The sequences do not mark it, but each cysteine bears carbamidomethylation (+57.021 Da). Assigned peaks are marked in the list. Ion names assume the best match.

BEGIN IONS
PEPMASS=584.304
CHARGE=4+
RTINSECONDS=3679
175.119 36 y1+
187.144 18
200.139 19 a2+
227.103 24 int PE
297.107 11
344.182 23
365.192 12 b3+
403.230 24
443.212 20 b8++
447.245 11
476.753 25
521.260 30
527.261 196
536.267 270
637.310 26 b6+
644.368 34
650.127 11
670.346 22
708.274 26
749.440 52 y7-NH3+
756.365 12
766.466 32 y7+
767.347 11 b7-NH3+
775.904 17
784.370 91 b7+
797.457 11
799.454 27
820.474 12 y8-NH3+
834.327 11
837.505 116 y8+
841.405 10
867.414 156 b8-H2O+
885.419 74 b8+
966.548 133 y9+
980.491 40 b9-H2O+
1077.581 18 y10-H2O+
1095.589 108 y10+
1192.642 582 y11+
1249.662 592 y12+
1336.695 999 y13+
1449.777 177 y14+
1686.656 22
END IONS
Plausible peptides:
- NLHQSGFTLSGPEEAPIRPAGR, 0.99
PTMs: none; Chemical formula: C101H160N32O32; Intensity explained: 80%; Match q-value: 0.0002; Source protein: Dihydropyrimidinase-related protein 3-like isoform X1 (LOC113038234, A0A6P6IUB4); Residues: 624-645

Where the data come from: The sample material stems from Carassius carassius. Sample conditions: material: brain; extract: phosphopeptides (TiO2 enrichment). Proteins were proteolysed with trypsin. For these measurements the instrument was Q Exactive.